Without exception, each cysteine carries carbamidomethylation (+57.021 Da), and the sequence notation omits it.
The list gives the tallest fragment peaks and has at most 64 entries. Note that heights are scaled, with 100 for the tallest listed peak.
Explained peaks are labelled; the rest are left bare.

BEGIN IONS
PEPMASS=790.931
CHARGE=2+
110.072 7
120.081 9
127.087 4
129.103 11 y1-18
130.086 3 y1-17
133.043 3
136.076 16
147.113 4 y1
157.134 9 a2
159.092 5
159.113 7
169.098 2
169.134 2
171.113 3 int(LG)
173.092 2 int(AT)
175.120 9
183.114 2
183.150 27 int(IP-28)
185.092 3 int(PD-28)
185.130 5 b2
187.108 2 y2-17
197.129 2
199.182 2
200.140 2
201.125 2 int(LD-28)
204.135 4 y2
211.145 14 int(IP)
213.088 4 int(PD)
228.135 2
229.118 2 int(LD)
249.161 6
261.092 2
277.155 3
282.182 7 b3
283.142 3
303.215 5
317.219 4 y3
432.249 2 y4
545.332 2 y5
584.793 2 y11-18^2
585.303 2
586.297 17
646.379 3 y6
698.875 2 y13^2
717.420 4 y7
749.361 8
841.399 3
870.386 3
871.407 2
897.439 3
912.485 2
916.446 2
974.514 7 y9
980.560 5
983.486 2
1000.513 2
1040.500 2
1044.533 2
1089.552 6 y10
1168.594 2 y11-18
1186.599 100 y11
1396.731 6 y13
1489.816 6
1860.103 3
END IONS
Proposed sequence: AIPLPDEQATLDLGK - 0.99
Modified residues: none
Molecular formula: C70H117N17O24
Observed mass: 1579.847 Da
Order not fixed by the main ion series: A1-I2, E7-Q8

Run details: This sample is of Enterobacter cloacae origin. Experimental condition: strain: ATCC 23355; material: cell lysate; extract: streptavidin enrichment of click-labelled proteins. Cleaved with trypsin. Mass spectrometer used: Q Exactive Plus. Fragments with a clear isotope pattern were recalculated as singly charged ions.